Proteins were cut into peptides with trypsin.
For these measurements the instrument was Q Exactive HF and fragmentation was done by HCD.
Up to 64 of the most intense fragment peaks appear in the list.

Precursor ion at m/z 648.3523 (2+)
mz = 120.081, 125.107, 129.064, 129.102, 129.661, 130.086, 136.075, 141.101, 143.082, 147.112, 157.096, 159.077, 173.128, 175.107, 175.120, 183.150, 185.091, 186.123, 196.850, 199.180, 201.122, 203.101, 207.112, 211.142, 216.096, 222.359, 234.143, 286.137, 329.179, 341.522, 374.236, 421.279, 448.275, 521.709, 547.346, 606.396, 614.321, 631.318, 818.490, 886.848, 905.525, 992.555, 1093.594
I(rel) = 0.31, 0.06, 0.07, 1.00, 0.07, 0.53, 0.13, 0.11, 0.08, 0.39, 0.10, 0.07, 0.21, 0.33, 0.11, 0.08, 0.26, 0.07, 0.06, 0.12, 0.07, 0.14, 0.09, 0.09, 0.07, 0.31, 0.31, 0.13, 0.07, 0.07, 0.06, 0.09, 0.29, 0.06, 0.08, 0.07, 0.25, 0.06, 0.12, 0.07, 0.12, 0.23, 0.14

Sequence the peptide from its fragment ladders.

The precursor's neutral mass is 1294.690 Da, given m/z 648.3523 and charge 2+.

y ions, from the C-terminus, starting at water plus a proton (19.018):
y1 147.112: +128.094 = K
y2 234.143: +87.031 = S
y4 448.275: +214.132 = a gap that may be L/I + T (this step gives no order)
y5 547.346: +99.071 = V
y 818.490: +271.144 = a gap that may be D + R (this step gives no order)
y 905.525: +87.035 = S
y 992.555: +87.030 = S
y 1093.594: +101.039 = T
The whole peptide (MH+) lies 202.10 above the last y ion, matching perhaps T + T

The steps fix [202.10]TSS[271.144]V[214.132]SK, where a mass stands for residues that they leave open.

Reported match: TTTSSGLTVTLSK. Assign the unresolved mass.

The gap of 202.10 is TT, calculated 202.095.
The gap of 271.144 is GLT, calculated 271.153.
The gap of 214.132 is TL, calculated 214.132.
Its calculated mass is 1294.698 Da, and the precursor gives 1294.690.

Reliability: 0.99
Annotated peaks:
129.102  y1-H2O
130.086  y1-NH3
147.112  y1
173.128  int. TV-CO
175.107  a2
185.091  b2-H2O
201.122  int. TV
203.101  b2
234.143  y2
286.137  b3-H2O
448.275  y4
547.346  y5
818.490  y8
905.525  y9
992.555  y10
1093.594  y11